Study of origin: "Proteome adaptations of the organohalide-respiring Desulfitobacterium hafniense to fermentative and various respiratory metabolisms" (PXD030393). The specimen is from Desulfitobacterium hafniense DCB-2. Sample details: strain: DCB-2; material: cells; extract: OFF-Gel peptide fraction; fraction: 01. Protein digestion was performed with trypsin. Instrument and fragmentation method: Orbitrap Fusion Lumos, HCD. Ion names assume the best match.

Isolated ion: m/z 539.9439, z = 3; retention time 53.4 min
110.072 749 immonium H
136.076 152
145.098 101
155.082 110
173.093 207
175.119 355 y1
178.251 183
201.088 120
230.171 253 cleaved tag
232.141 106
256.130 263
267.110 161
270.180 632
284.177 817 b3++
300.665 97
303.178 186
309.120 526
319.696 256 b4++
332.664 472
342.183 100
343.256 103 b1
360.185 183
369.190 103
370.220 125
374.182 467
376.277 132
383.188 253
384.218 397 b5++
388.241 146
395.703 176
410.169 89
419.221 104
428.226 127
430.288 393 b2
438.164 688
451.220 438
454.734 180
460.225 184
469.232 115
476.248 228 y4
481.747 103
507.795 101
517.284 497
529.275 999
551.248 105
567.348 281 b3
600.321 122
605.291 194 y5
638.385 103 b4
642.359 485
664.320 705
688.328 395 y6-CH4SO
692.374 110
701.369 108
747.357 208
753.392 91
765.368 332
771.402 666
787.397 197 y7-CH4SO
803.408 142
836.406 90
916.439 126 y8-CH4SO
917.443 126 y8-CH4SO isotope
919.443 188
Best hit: [TMT6plex]-LSHAEVM[Oxidation]ETAER (almost certain, 99%)
Modified residues: a TMT 6/10/11-plex tag on the N-terminus and oxidation on M7; Molecular formula: C64[13C]4H113N18[15N]O24S; Mass error: +4.2 ppm; Matched intensity: 29%; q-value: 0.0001; Measured neutral mass: 1616.810 Da